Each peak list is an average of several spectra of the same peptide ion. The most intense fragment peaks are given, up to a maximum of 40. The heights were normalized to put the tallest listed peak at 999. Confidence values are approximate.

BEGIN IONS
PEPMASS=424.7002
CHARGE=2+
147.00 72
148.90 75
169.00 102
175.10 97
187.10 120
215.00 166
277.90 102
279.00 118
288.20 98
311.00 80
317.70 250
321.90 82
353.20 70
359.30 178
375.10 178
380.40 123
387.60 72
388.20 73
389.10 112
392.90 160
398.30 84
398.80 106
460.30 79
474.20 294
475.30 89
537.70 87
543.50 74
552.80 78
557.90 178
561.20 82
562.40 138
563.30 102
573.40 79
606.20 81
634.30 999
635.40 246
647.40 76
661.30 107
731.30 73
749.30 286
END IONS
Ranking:
* VDC[Carbamidomethyl]DALR - near certain
Modifications: carbamidomethylation on C3 | Formula: C33H57N11O13S | Calculated monoisotopic mass: 847.3858 Da | Matched intensity: 56% | Bonds covered: 6 of 6 | Protein's organism: Schizosaccharomyces pombe | Order taken from the database: none
Assigned peaks: y1 = 175.10, a2 = 187.10, b2 = 215.00, y2 = 288.20, y5^2 = 317.70, y3 = 359.30, b3 = 375.10, y4 = 474.20, y4 M+1 = 475.30, b5 = 561.20, y5 = 634.30, y5 M+1 = 635.40, y6-18 = 731.30, y6 = 749.30

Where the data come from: Sample: Schizosaccharomyces pombe. Ions fragmented via CID. MS2 resolution: low (0.5 m/z tolerance).